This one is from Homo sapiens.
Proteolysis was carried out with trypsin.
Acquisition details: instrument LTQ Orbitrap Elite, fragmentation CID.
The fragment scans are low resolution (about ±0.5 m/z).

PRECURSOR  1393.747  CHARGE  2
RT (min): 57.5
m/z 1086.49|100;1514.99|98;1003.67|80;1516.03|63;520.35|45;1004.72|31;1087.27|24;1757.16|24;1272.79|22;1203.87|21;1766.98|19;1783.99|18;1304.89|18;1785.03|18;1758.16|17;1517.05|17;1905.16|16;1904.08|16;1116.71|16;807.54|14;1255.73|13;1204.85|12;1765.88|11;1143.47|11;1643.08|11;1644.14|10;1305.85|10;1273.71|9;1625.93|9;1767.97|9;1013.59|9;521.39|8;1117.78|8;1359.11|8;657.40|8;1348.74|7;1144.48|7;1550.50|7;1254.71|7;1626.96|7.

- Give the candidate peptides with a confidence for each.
  DWVTNPGLFNQPLTSLPVSSIPIYK
Reliability: 99%

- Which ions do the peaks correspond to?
  520.35 = y4, 521.39 = y4+i, 807.54 = y7, 1003.67 = y9, 1004.72 = y9+i, 1013.59 = b9-NH3, 1086.49 = y20^2, 1116.71 = y10, 1117.78 = y10+i, 1143.47 = y21^2, 1203.87 = y11, 1204.85 = y11+i, 1254.71 = b11-H2O, 1255.73 = b11-NH3, 1272.79 = b11, 1273.71 = b11+i, 1304.89 = y12, 1305.85 = y12+i, 1514.99 = y14, 1516.03 = y14+i, 1625.93 = y15-NH3, 1626.96 = y15-NH3+i, 1643.08 = y15, 1644.14 = y15+i, 1757.16 = y16, 1758.16 = y16+i, 1765.88 = b16-H2O, 1766.98 = b16-NH3, 1767.97 = b16-NH3+i, 1783.99 = b16, 1785.03 = b16+i, 1904.08 = y17, 1905.16 = y17+i

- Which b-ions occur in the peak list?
  b11 and b16.